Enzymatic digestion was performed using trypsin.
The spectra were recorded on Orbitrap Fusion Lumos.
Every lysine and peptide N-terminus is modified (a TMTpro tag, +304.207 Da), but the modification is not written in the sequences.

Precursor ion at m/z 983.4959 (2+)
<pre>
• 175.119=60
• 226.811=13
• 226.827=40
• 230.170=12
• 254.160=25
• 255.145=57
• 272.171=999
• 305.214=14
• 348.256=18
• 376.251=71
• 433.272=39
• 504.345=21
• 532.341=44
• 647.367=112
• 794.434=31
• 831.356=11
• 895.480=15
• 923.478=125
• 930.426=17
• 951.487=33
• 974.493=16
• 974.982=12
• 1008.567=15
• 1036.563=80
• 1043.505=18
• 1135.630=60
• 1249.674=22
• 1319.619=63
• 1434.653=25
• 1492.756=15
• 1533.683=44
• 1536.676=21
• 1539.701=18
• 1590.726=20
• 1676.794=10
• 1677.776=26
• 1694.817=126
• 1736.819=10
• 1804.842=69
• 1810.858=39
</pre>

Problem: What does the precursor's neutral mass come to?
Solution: 1964.977 Da = 2 × (m/z − 1.00728).

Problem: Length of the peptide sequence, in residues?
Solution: 15 amino acid residues.

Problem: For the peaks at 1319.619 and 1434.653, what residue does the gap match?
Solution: A difference of 115.034 is observed; it matches aspartate (D), residue mass 115.027.

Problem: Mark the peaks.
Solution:
- 175.119: y_1
- 272.171: y_2
- 831.356: y_7
- 930.426: y_8
- 1043.505: y_9
- 1319.619: y_11
- 1434.653: y_12
- 1590.726: y_14
- 376.251: b_1
- 433.272: b_2
- 532.341: b_3
- 647.367: b_4
- 794.434: b_5
- 923.478: b_6
- 1036.563: b_7
- 1135.630: b_8
- 1249.674: b_9
- 1492.756: b_11
- 1694.817: b_13
- 254.160: y_2-H2O
- 255.145: y_2-NH3
- 1676.794: b_13-H2O
- 1677.776: b_13-NH3
- 348.256: a_1
- 504.345: a_3
- 895.480: a_6
- 1008.567: a_7
- 974.493: parent-H2O^2
- 974.982: parent-NH3^2
- 305.214: intact tag

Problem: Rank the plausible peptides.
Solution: AGVDFEIVNNESDPR
ID confidence: confident, 99%